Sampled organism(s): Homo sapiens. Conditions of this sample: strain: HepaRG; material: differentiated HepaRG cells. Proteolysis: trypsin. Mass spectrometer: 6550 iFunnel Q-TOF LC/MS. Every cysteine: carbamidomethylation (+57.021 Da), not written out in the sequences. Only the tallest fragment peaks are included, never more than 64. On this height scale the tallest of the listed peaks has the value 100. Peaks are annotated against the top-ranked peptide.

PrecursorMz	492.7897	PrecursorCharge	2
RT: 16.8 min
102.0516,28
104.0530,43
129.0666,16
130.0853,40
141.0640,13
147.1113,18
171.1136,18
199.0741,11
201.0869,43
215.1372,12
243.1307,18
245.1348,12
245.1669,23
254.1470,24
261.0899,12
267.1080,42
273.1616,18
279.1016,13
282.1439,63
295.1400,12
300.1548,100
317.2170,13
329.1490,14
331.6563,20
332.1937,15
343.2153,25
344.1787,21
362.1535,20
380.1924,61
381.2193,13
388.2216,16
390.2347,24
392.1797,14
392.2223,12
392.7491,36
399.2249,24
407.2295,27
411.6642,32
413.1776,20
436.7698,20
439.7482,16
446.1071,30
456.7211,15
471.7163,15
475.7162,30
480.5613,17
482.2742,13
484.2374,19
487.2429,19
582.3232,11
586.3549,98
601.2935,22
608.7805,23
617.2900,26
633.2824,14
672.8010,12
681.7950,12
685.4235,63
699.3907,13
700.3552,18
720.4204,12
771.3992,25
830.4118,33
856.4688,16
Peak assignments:
147.1113: y1 +K
390.2347: y3 +KD
586.3549: y5 +PV
685.4235: y6 +V
343.2153: y6^2
392.7491: y7^2 +V
201.0869: b2 +[Acetyl]-AS
300.1548: b3 +V
399.2249: b4 +V
130.0853: y1-NH3
282.1439: b3-H2O
Proposed peptide: [Acetyl]-ASVVPVKDK
Reliability: high
Modifications: acetylation on the N-terminus
Formula: C44H77N11O14
Error: -0.3 ppm
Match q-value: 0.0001
Source protein: Isoform 2 of ATP synthase F(0) complex subunit f, mitochondrial (ATP5MF, P56134-2)
Protein positions: 2-10
Protein's organism: Homo sapiens